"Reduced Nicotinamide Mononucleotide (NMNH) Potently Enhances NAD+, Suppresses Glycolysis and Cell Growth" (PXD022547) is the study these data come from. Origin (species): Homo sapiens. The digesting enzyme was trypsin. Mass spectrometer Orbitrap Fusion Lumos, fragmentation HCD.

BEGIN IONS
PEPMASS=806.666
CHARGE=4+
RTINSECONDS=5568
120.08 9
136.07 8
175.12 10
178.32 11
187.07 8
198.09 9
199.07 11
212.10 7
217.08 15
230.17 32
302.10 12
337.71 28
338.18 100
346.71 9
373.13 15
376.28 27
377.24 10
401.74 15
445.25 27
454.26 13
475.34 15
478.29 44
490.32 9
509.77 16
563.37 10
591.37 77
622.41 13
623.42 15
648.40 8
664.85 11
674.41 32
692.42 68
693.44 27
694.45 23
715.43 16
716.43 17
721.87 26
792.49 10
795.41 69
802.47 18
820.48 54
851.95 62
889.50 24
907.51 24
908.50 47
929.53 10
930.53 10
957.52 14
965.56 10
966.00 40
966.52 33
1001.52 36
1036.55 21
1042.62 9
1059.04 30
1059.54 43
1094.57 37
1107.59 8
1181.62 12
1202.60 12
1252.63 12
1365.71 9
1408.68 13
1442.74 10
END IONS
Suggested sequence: (tmt)-FTLTQSEADADILFNFSHFK(tmt)DYR
P(correct): 99%
Modifications: a TMT 6/10/11-plex tag on the N-terminus and a TMT 6/10/11-plex tag on K20; Molecular formula: C143[13C]8H221N33[15N]2O43; Matched intensity: 69%; Backbone bonds with an ion: 18 of 22; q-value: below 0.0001; Protein match: Tubulin--tyrosine ligase-like protein 12 (TTLL12, Q14166); Species: Homo sapiens; Stretches of unproven order: S17-D21
Marked peaks: 120.08 (imm(F)); 136.07 (imm(Y)); 175.12 (y(1)); 187.07 (internal AD); 199.07 (internal SE-H2O); 217.08 (internal SE); 230.17 (tag ion); 302.10 (internal DAD); 338.18 (y(2)); 373.13 (internal ADAD); 377.24 (b(1)); 478.29 (b(2)); 563.37 (a(3)); 591.37 (b(3)); 664.85 (y(8)++); 674.41 (b(4)-H2O); 692.42 (b(4)); 721.87 (y(9)++); 795.41 (y(10)++); 802.47 (b(5)-H2O); 820.48 (b(5)); 851.95 (y(11)++); 889.50 (b(6)-H2O); 907.51 (b(6)); 908.50 (y(12)++); 966.00 (y(13)++); 1001.52 (y(14)++); 1036.55 (b(7)); 1059.04 (y(15)++); 1059.54 (y(15)++ iso1); 1107.59 (b(8)); 1181.62 (y(7)); 1202.60 (y(18)++); 1408.68 (b(11)); 1442.74 (y(9))